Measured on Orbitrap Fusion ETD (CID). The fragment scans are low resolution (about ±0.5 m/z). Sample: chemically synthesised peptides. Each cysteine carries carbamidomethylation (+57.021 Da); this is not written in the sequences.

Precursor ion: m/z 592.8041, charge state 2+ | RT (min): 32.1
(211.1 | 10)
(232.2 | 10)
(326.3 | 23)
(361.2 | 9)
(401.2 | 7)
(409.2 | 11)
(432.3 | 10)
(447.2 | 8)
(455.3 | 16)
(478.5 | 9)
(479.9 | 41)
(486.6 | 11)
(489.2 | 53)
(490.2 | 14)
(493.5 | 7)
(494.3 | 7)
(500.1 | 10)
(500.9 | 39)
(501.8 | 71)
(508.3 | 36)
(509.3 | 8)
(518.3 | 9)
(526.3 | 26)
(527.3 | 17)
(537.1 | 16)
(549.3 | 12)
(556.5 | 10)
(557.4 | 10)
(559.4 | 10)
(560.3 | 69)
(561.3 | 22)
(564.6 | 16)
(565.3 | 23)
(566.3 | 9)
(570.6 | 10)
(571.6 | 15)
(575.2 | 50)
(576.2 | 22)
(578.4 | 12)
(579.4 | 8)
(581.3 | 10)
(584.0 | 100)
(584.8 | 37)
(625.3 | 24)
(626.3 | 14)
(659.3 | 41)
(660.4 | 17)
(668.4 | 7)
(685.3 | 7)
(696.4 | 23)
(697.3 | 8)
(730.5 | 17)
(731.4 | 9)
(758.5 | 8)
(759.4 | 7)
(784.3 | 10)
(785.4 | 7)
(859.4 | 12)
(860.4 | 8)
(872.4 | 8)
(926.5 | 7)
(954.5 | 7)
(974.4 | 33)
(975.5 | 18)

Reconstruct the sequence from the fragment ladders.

The uncharged mass of the precursor at m/z 592.8041 (2+) is 1183.594 Da.

y series (read from the C-terminus; start 19.018, water plus a proton):
y2 232.2: +213.2 = a mass that would fit G + R, or N + V
y3 361.2: +129.0 = E
y4 432.3: +71.1 = A
y5 489.2: +56.9 = G
y6 560.3: +71.1 = A
y7 659.3: +99.0 = V
y8 730.5: +71.2 = A
y9 859.4: +128.9 = E
y10 974.4: +115.0 = D
Delta mass, final y ion to intact peptide (MH+): 210.2 = a mass that would fit L/I + P

Beginning at a proton (1.007), read the b ions from the N-terminus:
b2 211.1: +210.1 = a mass that would fit L/I + P
b3 326.3: +115.2 = D
b4 455.3: +129.0 = E
b5 526.3: +71.0 = A
b6 625.3: +99.0 = V
b7 696.4: +71.1 = A

These singly charged ions give only part of the sequence: {210.1}DEAVAGAE{213.2}.

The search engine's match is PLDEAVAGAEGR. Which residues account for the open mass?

210.1 Da is PL, whose residues add up to 210.137.
213.2 Da is GR, whose residues add up to 213.123.
Calculated mass 1183.583 Da; observed 1183.594 Da.

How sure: 99%
Peak identities:
y2	232.2
y3	361.2
y4	432.3
y5	489.2
y6	560.3
y7	659.3
y8	730.5
y9	859.4
y10	974.4
b2	211.1
b3	326.3
b4	455.3
b5	526.3
b6	625.3
b7	696.4
b5-H2O	508.3
a7	668.4
p-H2O²⁺	584.0
y5 iso1	490.2
y6 iso1	561.3
y7 iso1	660.4
b7 iso1	697.3
y8 iso1	731.4
y9 iso1	860.4
y10 iso1	975.5